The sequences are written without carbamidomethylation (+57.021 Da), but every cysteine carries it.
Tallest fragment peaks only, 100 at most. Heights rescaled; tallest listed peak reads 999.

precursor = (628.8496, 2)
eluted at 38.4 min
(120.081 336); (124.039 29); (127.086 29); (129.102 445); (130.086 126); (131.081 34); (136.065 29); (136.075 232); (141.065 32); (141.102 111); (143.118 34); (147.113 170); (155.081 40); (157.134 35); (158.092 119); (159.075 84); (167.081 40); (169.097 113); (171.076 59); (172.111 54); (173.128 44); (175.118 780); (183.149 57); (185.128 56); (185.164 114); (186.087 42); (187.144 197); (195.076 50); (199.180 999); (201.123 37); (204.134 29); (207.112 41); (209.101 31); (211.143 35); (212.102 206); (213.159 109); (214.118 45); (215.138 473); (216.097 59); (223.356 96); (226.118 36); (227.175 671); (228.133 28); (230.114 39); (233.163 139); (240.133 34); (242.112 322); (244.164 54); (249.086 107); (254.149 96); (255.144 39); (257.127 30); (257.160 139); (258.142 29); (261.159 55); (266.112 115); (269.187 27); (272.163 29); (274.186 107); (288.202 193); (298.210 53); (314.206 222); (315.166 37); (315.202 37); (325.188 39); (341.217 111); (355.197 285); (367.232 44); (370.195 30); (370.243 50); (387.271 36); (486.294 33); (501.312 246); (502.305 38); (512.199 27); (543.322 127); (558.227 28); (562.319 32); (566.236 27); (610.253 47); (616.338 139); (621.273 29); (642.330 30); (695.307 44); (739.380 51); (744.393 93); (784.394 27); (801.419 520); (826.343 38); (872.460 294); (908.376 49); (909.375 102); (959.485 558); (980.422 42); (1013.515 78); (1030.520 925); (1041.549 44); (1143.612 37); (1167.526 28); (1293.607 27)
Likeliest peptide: LLASAGQDNIVR (99%)
Modifications: none | Elemental formula: C53H93N17O18 | Matched intensity: 53% | Backbone bonds with an ion: 11 of 11 | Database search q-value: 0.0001 | Protein: WD repeat-containing protein 44 (Wdr44, Q6NVE8) | Precursor neutral mass: 1255.685 Da | Order taken from the database: none
Explained peaks: 175.12 -> y1 | 274.19 -> y2 | 387.27 -> y3 | 501.31 -> y4 | 616.34 -> y5 | 744.39 -> y6 | 801.42 -> y7 | 872.46 -> y8 | 959.49 -> y9 | 1030.52 -> y10 | 1143.61 -> y11 | 227.18 -> b2 | 298.21 -> b3 | 158.09 -> y1-17 | 257.16 -> y2-17 | 370.24 -> y3-17 | 784.39 -> y7-17 | 367.23 -> b4-18 | 199.18 -> a2 | 131.08 -> int AS-28 | 141.07 -> int AS-18 | 157.13 -> int LA-28 | 159.08 -> int AS | 185.13 -> int LA | 185.16 -> int IV-28 | 186.09 -> int GQ | 212.10 -> int ASA-18 | 213.16 -> int IV | 216.10 -> int SAG | 228.13 -> int NI | 230.11 -> int ASA

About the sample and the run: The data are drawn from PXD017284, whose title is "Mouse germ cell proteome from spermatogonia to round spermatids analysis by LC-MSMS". Sample origin: Mus musculus. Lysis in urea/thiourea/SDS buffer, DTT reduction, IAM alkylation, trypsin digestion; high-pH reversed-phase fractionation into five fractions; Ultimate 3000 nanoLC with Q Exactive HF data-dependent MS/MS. Experimental condition: material: male germ cells; fraction: fraction 3. Proteolysis was carried out with trypsin. Data were collected with HCD fragmentation on Q Exactive HF.